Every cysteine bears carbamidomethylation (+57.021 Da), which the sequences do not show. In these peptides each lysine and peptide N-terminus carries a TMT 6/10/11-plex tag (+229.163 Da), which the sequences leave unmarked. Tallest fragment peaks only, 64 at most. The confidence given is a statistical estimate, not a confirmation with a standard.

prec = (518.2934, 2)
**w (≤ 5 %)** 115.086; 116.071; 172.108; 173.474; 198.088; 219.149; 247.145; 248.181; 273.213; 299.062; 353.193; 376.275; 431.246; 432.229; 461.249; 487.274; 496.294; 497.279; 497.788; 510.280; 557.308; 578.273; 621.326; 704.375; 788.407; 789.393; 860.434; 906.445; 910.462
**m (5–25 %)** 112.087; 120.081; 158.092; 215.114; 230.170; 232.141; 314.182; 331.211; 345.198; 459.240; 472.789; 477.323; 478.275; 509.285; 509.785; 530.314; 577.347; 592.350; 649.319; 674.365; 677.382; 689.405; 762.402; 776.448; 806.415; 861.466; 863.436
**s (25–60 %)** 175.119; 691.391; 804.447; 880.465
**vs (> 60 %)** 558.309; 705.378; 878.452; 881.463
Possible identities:
1) DNVFVGR	0.99
Molecular formula: C43[13C]4H75N12[15N]O13
Explained intensity: 58%
Bonds covered: 6 of 6
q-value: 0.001
Protein match: aspartate-semialdehyde dehydrogenase (CHLRE_09g389689v5, A8J173)
Residues: 326-332
Precursor neutral mass: 1034.572 Da
Order not fixed by the main ion series: none
Interpreted peaks: imm(R-NH3) = 112.09 | imm(F) = 120.08 | y(1)-NH3 = 158.09 | y(1) = 175.12 | y(2)-NH3 = 215.11 | int VF-CO = 219.15 | tag ion = 230.17 | y(2) = 232.14 | int VF = 247.15 | y(3)-NH3 = 314.18 | y(3) = 331.21 | b(1) = 345.20 | a(2) = 431.25 | b(2) = 459.24 | y(4)-NH3 = 461.25 | y(4) = 478.28 | precursor-H2O^2 = 509.29 | precursor-NH3^2 = 509.79 | a(3) = 530.31 | b(3) = 558.31 | y(5) = 577.35 | y(6)-NH3 = 674.37 | a(4) = 677.38 | y(6) = 691.39 | b(4) = 705.38 | a(5) = 776.45 | b(5) = 804.45 | b(6) = 861.47

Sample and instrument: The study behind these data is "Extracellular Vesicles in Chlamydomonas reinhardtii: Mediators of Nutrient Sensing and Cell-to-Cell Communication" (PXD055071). Sampled organism(s): Chlamydomonas reinhardtii. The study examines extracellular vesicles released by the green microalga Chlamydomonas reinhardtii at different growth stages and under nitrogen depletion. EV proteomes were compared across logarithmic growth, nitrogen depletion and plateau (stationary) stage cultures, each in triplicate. Proteins were cut into peptides with trypsin. MS instrument: Orbitrap Fusion | fragmentation: HCD.